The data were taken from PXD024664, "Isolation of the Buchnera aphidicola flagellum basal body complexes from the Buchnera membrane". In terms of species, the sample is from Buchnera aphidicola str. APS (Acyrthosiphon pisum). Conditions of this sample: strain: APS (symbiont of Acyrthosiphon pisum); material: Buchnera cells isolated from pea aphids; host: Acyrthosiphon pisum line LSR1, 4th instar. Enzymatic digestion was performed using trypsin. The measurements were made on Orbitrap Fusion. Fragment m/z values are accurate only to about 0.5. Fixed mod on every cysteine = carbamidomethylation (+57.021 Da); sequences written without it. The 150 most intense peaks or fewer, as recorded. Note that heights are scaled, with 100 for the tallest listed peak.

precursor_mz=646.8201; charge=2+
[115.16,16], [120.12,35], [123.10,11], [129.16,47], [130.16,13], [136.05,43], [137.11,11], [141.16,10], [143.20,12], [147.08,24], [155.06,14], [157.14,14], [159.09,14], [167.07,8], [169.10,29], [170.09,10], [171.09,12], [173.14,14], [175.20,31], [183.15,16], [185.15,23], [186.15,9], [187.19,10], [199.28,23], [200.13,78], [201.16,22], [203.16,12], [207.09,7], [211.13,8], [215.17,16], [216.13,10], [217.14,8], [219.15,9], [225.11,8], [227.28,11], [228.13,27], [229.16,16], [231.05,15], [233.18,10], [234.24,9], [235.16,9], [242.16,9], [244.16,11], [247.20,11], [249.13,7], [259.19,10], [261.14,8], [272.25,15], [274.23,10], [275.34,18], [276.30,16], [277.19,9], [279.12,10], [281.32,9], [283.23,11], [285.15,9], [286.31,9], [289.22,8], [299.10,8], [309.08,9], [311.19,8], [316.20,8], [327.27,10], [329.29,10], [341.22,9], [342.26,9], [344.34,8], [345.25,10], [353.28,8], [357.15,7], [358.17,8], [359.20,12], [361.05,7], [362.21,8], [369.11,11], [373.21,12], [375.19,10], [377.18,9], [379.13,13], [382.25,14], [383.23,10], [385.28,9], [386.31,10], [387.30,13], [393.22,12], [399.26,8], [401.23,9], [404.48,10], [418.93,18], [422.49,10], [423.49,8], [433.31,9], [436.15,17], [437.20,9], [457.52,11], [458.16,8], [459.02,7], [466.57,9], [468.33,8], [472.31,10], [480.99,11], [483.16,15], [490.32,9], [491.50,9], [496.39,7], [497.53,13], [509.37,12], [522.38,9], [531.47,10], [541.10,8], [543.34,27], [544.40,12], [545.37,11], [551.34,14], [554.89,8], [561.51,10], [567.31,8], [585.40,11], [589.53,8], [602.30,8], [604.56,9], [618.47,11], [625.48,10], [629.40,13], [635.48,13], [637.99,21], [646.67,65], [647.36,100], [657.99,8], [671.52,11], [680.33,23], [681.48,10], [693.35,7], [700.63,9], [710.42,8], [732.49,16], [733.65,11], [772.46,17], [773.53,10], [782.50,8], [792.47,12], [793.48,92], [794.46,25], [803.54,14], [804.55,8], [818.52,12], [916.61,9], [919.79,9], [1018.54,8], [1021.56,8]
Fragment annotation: 147.08 = y1+ | 422.49 = y3+ | 585.40 = y4+ | 732.49 = y5+ | 803.54 = y6+ | 362.21 = b3+ | 490.32 = b4+ | 129.16 = y1-H2O+ | 345.25 = b3-NH3+ | 472.31 = b4-H2O+ | 543.34 = b5-H2O+ | 247.20 = a2+ | 275.34 = y2+ or b2+ | 637.99 = precursor-H2O++ | 120.12 = F immonium | 136.05 = Y immonium | 544.40 = b5-H2O+ M+1 | 804.55 = y6+ M+1
Possible sequences:
* (-17.03)-QYSQAFYFKK: 99%
PTMs: cyclisation to pyroglutamate on the N-terminus
Monoisotopic mass: 1291.6237 Da
Share of listed intensity explained: 16%
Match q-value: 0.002